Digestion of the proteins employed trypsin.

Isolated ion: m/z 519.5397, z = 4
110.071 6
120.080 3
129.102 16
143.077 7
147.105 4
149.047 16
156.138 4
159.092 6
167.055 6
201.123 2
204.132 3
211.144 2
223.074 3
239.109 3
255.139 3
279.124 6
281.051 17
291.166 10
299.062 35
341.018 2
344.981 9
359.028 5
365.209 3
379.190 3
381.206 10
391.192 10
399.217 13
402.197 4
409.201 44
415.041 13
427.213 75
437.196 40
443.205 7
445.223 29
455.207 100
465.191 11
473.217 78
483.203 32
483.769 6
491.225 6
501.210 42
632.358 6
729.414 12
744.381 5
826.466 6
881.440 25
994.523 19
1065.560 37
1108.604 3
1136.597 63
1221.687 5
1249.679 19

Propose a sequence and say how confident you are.
SQFRPQHLAALPPLVESGK
Match confidence: secure

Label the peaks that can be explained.
imm. H 110.071 | imm. F 120.080 | y1-H2O 129.102 | y2 204.132 | y3 291.166 | y7++ 365.209 | y4-H2O 402.197 | y6 632.358 | y7 729.414 | b6 744.381 | y8 826.466 | b7 881.440 | b8 994.523 | b9 1065.560 | a10 1108.604 | b10 1136.597 | a11 1221.687 | b11 1249.679

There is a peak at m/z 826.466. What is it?
For m/z 826.466, the assignment is y8: the last 8 residues (PPLVESGK), charge 1+.

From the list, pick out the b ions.
b6, b7, b8, b9, b10 and b11.

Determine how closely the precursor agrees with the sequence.
By calculation the m/z is 519.5404, which means an error of -1.3 ppm.